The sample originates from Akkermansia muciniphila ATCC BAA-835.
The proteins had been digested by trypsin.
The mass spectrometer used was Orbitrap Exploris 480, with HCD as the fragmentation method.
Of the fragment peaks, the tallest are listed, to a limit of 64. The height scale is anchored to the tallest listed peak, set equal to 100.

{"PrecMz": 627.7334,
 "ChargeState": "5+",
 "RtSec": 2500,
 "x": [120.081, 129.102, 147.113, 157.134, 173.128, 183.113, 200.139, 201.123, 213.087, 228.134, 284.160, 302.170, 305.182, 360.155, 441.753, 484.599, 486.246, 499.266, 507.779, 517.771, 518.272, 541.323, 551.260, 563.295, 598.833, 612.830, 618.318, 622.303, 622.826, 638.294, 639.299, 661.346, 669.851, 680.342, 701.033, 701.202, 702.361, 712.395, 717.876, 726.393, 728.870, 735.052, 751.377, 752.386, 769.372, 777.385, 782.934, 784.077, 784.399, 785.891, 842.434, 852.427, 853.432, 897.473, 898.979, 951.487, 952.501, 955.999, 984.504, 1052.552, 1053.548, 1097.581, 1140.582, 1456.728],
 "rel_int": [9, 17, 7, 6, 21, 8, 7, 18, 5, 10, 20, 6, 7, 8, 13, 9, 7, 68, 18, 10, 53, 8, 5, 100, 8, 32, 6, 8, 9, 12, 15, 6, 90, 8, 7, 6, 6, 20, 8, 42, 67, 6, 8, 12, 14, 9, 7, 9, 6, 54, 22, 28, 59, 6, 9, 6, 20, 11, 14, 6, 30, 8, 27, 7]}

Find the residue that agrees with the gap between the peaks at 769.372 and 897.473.
The residue matching the gap of 128.101 is lysine (K), residue mass 128.095.

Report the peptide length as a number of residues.
The peptide has 27 residues.

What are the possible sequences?
RRLDIPMDQVNLLNPDFLSKFTSETGK
Reliability: 0.99
Alternatives: none found

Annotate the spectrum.
120.081 -> imm. F; 129.102 -> y1-H2O; 147.113 -> y1; 173.128 -> int(LS-CO); 183.113 -> int(LS-H2O); 200.139 -> int(QV-CO); 201.123 -> int(LS); 213.087 -> int(PD); 228.134 -> int(QV); 305.182 -> y3; 360.155 -> int(PDF); 441.753 -> b7++; 484.599 -> b12+++; 486.246 -> y13+++; 499.266 -> b8++; 541.323 -> b4; 563.295 -> b9++; 612.830 -> b10++; 622.303 -> y6; 622.826 -> y11++; 661.346 -> b11-NH3++; 669.851 -> b11++; 680.342 -> y12++; 717.876 -> b12-NH3++; 726.393 -> b12++; 728.870 -> y13++; 769.372 -> y7; 777.385 -> y14-NH3++; 782.934 -> b13++; 785.891 -> y14++; 842.434 -> y15++; 897.473 -> y8; 898.979 -> y16++; 955.999 -> y17++; 984.504 -> y9; 1097.581 -> y10; 1456.728 -> y13

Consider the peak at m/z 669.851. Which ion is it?
The m/z 669.851 peak is b11++, meaning the first 11 residues (RRLDIPMDQVN), charge 2+.